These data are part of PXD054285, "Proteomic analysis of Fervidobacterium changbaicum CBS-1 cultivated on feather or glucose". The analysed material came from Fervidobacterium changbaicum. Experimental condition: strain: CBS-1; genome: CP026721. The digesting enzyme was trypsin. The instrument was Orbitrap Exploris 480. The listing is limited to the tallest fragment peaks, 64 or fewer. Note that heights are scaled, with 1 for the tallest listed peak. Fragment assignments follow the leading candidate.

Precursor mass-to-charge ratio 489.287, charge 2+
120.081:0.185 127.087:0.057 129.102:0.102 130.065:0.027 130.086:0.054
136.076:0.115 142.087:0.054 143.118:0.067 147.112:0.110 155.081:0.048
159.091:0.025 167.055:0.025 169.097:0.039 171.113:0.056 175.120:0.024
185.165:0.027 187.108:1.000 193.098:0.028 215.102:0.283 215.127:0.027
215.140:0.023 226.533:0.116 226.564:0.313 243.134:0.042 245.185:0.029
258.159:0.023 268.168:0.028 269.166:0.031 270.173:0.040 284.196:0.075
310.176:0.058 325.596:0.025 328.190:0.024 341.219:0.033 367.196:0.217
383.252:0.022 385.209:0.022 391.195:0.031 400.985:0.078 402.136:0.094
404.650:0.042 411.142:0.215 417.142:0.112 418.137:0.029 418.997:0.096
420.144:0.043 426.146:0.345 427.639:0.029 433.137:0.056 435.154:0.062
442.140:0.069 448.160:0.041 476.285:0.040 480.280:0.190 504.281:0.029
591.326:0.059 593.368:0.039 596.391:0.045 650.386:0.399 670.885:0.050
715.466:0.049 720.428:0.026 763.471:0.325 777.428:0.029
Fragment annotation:
* 187.108 = a2
* 650.386 = y6
* 763.471 = y7
* 215.102 = b2
* 367.196 = y3
* 480.280 = y4
* 136.076 = Imm-Y
* 147.112 = y1
* 129.102 = y1-H2O
* 284.196 = internal IGI
* 143.118 = internal IG-CO
* 310.176 = y2
* 171.113 = internal IG
* 130.086 = y1-NH3
* 593.368 = y5
* 341.219 = internal GIIG
* 328.190 = b3
* 385.209 = b4
Peptide: DVIGIIGYK, 99%
Monoisotopic mass: 976.5593 Da
Explained intensity: 52%
Cleavages seen: 7 of 8
From protein: M42 family peptidase (CBS1_04250, A0ABX5QRI4)
Order taken from the database: D1-V2